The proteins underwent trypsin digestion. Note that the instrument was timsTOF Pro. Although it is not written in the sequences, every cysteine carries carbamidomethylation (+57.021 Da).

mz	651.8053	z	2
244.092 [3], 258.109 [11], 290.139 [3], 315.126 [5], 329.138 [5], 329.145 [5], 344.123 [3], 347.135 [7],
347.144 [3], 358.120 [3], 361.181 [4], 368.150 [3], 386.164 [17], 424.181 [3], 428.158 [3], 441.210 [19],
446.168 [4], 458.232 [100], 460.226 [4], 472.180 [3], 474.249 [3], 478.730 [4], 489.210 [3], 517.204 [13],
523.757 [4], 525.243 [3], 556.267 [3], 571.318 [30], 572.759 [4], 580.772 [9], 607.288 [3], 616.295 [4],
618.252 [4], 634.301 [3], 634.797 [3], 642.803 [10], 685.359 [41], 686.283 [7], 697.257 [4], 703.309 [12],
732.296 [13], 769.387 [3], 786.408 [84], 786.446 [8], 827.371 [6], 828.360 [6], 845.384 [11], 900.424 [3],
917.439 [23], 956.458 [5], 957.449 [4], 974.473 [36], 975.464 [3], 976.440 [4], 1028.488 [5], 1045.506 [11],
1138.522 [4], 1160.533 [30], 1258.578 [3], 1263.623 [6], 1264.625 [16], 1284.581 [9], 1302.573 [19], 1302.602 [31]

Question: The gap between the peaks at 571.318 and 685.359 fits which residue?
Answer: The observed gap, 114.041, agrees with the residue mass of asparagine (N), 114.043.

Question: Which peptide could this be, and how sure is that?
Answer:
1) AADAGMTNLPADR, 99%

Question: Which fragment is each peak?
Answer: y4+ at 458.232; y7+ at 786.408; y6+ at 685.359; y9+ at 974.473; p+ at 1302.602; y11+ at 1160.533; y5+ at 571.318; y8+ at 917.439; y4-NH3+ at 441.210; b5+ at 386.164; b8+ at 732.296; b6+ at 517.204; y10+ at 1045.506; b3+ at 258.109; b9+ at 845.384; p-H2O++ at 642.803; y11++ at 580.772; int MTN at 347.135; b9-H2O+ at 827.371; b9-NH3+ at 828.360; y9-H2O+ at 956.458; y10-NH3+ at 1028.488; b4+ at 329.145; y3+ at 361.181; y9-NH3+ at 957.449; b7+ at 618.252; y12++ at 616.295; y9-H2O++ at 478.730; a6+ at 489.210; y8-NH3+ at 900.424; y12-H2O++ at 607.288; y7-NH3+ at 769.387; b5-H2O+ at 368.150; int DAG at 244.092